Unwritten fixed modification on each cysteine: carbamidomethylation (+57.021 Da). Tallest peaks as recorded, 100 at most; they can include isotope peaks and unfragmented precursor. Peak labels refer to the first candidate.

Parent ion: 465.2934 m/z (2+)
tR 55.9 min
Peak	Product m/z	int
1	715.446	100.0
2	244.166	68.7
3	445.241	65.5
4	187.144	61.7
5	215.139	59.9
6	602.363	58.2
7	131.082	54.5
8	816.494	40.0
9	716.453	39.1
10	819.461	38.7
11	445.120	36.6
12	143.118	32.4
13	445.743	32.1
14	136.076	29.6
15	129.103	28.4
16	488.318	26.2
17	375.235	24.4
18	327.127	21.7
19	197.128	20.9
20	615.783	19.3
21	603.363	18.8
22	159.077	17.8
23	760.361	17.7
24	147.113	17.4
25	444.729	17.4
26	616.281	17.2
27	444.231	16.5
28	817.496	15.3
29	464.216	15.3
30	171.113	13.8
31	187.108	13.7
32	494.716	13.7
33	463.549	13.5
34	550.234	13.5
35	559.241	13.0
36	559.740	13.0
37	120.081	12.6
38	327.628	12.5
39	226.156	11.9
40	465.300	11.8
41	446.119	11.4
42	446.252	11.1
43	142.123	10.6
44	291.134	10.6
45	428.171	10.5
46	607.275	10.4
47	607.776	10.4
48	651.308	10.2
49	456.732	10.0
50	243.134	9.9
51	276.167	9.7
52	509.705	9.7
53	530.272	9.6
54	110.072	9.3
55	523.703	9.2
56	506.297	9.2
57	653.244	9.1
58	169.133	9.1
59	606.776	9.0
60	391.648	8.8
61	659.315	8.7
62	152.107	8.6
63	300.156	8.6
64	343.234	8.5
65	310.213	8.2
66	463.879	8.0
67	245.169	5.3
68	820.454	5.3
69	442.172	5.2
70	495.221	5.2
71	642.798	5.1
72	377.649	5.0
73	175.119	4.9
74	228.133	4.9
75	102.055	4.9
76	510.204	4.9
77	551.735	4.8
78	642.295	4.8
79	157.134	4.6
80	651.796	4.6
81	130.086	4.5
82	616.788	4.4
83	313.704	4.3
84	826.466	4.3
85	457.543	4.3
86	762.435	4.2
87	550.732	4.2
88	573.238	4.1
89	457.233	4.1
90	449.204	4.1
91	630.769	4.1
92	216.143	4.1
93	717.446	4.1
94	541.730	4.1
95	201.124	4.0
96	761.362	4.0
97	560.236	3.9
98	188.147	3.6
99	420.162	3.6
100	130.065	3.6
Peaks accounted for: y1 at 175.119, y2 at 276.167, y3 at 375.235, y4 at 488.318, y5 at 602.363, y6 at 715.446, y7 at 816.494, b2 at 215.139, b2-H2O at 197.128, b3-H2O at 310.213, a2 at 187.144, a2 isotope at 188.147, b2 isotope at 216.143, y5 isotope at 603.363, y6 isotope at 716.453, y7 isotope at 817.496
Proposed peptides:
1. LTLNLVTR (0.99)
Matched intensity: 32%; Precursor neutral mass: 928.572 Da; Peptide ends: one end was not made by the enzyme; Stretches of unproven order: none

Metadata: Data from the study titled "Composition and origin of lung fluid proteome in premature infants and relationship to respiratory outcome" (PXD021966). This sample is of Homo sapiens origin. The sample: material: tracheal aspirate; clinical group: intubated premature infant with lung injury. The sample was digested using trypsin. Note that the data were acquired on Q Exactive with HCD fragmentation.